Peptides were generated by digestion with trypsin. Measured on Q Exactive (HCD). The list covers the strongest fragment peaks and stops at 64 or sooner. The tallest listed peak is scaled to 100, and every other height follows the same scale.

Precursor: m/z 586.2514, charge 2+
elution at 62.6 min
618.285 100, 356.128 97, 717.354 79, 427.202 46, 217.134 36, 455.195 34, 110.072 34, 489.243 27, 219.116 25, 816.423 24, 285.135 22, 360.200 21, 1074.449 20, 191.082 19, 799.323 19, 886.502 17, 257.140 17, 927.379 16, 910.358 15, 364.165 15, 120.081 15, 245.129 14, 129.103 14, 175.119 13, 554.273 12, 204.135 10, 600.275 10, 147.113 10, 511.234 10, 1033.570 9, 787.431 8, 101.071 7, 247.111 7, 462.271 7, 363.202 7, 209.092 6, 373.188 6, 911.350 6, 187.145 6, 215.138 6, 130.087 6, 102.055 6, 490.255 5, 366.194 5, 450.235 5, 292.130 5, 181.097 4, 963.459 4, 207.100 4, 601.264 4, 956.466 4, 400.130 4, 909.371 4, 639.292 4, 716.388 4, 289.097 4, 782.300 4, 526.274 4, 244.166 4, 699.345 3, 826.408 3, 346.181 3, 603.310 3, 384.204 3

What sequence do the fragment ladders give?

The precursor, m/z 586.2514 with charge state 2+, has neutral mass 1170.488 Da.

Start at 19.018 (water plus a proton) and follow the y series from the C-terminus:
y1 147.113: +128.095 = K
y2 204.135: +57.022 = G
y3 364.165: +160.030 = C(+57.02)
y4 511.234: +147.069 = F
y5 639.292: +128.058 = Q
y6 799.323: +160.031 = C(+57.02)
y7 927.379: +128.056 = Q
y8 1074.449: +147.070 = F
Step from the last y ion to MH+: 97.05 = P

For the b series, read from the N-terminus and start from a proton (1.007):
b2 245.129: +244.122 = a gap that may be F + P, or L/I + M (this step gives no order)
b3 373.188: +128.059 = Q

Calculated mass 1170.495 Da; matched peptide PFQC[Carbamidomethyl]QFC[Carbamidomethyl]GK.

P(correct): 0.90
Fragment matches: 101.071 (immonium Q) | 120.081 (immonium F) | 129.103 (y1-18) | 130.087 (y1-17) | 147.113 (y1) | 204.135 (y2) | 217.134 (a2) | 245.129 (b2) | 364.165 (y3) | 373.188 (b3) | 511.234 (y4) | 639.292 (y5) | 782.300 (y6-17) | 799.323 (y6) | 910.358 (y7-17) | 927.379 (y7) | 1074.449 (y8)